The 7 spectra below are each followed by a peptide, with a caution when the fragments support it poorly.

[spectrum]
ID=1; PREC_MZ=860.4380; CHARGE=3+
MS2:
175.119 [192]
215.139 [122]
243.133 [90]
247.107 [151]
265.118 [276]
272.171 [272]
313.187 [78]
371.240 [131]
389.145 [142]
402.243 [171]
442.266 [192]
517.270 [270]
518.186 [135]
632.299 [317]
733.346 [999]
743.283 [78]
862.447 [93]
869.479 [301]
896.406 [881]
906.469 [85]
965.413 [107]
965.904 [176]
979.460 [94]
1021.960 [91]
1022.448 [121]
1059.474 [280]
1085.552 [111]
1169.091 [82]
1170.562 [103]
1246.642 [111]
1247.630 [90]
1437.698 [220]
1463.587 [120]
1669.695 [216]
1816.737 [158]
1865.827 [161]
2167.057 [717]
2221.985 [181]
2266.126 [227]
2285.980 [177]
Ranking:
#1 EIAVGDSEGQIVIYDVGEQIAVPR + a sodium ion in place of a proton (+21.982 Da) (site open) - possible
Marked peaks: 175.119: y1 +R, 272.171: y2 +P, 371.240: y3 +V, 869.479: y8, 1246.642: y11 +YDV, 2167.057: y20, 2266.126: y21 +V, 1169.091: y22++ +A, 243.133: b2 +EI, 215.139: a2, 313.187: int QIA

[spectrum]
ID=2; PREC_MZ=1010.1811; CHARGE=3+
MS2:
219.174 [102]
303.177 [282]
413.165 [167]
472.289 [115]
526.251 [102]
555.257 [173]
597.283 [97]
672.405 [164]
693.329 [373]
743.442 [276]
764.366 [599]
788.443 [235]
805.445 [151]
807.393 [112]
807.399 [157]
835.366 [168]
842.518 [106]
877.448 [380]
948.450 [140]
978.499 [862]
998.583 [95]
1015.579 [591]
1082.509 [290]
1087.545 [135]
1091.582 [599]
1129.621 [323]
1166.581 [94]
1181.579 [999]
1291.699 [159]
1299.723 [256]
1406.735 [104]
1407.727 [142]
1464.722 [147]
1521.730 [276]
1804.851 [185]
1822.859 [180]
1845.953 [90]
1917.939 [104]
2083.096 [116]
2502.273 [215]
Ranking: not identified

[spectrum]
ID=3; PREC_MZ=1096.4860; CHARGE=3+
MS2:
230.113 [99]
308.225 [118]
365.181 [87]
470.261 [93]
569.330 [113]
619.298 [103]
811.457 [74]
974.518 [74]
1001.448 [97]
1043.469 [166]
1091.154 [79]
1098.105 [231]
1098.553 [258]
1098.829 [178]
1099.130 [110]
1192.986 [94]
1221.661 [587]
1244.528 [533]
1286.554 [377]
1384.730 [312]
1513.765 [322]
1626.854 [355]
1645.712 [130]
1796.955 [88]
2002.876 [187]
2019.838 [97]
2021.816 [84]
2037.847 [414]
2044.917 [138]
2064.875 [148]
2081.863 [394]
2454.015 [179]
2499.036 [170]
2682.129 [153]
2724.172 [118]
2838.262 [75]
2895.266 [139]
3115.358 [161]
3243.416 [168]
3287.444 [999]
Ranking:
#1 TAGYGINILGMDPLSTPFDNEFYNGLC[Carbamidomethyl]NR + a calcium ion in place of two protons (+37.947 Da) (site open) - possible
Marked peaks: 619.298: y5, 1043.469: y8 +FYN, 1286.554: y10 +NE, 1645.712: y13 +PFD, 1192.986: y20++, 2838.262: y24, 2895.266: y25 +G, 3115.358: y27 +GY, 230.113: b3 +TAG, 1244.528: b12, 3287.444: prec

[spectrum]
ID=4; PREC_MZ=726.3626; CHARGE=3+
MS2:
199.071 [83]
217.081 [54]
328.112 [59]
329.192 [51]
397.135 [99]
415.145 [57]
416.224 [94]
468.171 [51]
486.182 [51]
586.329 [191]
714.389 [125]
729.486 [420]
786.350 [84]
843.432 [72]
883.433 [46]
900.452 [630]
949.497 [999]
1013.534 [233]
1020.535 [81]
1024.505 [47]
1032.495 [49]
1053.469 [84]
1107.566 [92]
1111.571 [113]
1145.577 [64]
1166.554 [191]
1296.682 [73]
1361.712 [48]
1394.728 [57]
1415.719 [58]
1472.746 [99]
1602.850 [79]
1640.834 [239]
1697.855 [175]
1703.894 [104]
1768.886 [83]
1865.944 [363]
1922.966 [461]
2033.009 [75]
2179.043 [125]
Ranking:
#1 EDTQTLQSLQK[Methyl]ENQELMK - unlikely
#2 EDTQTLQSLQKENQE[Methyl]LMK - unlikely
#3 EDTQTLQSLQKE[Methyl]NQELMK - unlikely
Positional isomers that this scan does not fully resolve.
Marked peaks (best match): 1361.712: y11, 1602.850: y13 +LQ, 1703.894: y14 +T, 1024.505: y17++ +DTQ, 1415.719: b12, 1472.746: y12-NH3, 843.432: y14-H2O++, 328.112: b3-H2O, 217.081: a2

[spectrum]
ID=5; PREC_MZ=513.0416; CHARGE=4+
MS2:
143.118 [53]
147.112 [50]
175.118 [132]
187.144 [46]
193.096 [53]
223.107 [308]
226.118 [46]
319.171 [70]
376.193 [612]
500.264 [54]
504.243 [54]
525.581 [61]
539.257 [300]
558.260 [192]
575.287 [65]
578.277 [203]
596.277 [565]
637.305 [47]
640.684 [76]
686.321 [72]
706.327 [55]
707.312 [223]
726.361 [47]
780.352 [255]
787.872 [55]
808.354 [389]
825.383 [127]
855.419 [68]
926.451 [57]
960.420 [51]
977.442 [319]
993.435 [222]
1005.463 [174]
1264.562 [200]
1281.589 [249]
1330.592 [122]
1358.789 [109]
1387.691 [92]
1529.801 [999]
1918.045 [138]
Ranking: no confident match

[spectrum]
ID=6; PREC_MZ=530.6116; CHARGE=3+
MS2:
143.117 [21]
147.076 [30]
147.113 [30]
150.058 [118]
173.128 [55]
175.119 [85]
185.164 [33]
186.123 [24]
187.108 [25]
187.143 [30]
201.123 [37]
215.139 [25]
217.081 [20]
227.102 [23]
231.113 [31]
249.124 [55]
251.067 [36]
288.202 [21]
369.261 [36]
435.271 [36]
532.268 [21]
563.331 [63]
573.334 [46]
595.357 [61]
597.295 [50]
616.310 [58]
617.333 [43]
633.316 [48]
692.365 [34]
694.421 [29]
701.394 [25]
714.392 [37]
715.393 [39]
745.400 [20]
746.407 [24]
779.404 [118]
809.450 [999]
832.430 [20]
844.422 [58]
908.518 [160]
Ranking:
#1 K[Methyl]VAGMDVELTVEER - possible
Marked peaks: 175.119: y1 +R, 532.268: y4 +VEE, 633.316: y5 +T, 746.407: y6 +L, 616.310: b6, 715.393: b7 +V, 844.422: b8 +E

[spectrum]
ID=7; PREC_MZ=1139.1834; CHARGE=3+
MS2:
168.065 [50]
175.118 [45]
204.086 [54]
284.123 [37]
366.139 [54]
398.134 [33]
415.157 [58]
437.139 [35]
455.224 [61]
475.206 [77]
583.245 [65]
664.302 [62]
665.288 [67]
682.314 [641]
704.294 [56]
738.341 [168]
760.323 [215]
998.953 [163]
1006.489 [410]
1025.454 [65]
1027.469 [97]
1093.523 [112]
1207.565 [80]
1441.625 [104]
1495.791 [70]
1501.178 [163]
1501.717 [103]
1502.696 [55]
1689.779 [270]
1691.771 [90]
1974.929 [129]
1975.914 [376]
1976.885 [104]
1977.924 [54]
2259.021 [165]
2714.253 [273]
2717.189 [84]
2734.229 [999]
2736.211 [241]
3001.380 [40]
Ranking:
#1 GGQGDPAVPTQQPADPSTPEQQNSPSGSEQFVR plus a sodium ion in place of a proton (+21.982 Da), site not determined - possible
Marked peaks: 175.118: y1 +R, 455.224: y8++, 1006.489: y9 +P, 1093.523: y10 +S, 1207.565: y11 +N, 1689.779: y15, 2734.229: y25, 3001.380: y28 +PAV, 415.157: b5, 583.245: b7 +PA, 682.314: b8 +V, 1441.625: b15, 2717.189: y25-NH3, 398.134: b5-NH3, 664.302: b8-H2O, 665.288: b8-NH3, 284.123: int DPA

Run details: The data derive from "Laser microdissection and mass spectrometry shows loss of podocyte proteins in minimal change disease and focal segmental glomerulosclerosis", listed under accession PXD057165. Source species: Homo sapiens. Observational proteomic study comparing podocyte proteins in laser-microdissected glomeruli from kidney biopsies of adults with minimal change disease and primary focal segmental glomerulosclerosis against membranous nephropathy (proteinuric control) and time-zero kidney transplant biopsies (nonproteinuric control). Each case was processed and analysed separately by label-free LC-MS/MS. FFPE kidney sections on PEN slides, deparaffinized; glomeruli laser-microdissected; proteins extracted by heating at 98°C in Tris/zwittergent, reduced with TCEP, alkylated with iodoacetamide, digested with trypsin/LysC; label-free LC-MS/MS on Q Exactive. Digested with trypsin. For these measurements the instrument was Q Exactive.